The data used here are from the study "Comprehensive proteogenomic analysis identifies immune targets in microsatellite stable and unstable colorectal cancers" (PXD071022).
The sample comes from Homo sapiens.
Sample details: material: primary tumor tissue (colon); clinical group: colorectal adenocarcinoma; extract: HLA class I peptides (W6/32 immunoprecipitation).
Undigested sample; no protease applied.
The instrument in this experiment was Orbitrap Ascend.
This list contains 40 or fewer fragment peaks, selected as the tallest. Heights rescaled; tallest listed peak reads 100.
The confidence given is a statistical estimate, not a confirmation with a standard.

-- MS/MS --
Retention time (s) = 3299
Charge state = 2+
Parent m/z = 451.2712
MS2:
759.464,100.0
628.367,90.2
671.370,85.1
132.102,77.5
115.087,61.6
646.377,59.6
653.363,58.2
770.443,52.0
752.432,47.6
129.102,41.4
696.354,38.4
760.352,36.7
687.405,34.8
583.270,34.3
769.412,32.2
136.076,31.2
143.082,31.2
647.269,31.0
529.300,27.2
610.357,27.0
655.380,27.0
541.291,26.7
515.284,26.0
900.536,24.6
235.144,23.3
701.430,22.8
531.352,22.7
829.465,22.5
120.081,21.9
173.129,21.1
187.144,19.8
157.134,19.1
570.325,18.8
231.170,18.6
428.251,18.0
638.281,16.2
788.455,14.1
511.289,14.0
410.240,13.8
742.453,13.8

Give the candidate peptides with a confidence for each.
AALDKATVL
Assignment confidence: very high, 99%
Other contenders: -

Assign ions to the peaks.
a2 (115.087), y1 (132.102), b2 (143.082), y2 (231.170), int. ALDK (428.251), y5 (531.352), b6 (570.325), y6-H2O (628.367), y6 (646.377), b7-H2O (653.363), b7 (671.370), b8-H2O (752.432), y7 (759.464), b8 (770.443)

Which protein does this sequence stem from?
Programmed cell death protein 4 (PDCD4, Q53EL6), residues 293 to 301.

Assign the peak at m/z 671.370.
The peak at m/z 671.370 belongs to b7, i.e. the first 7 residues (AALDKAT), charge 1+.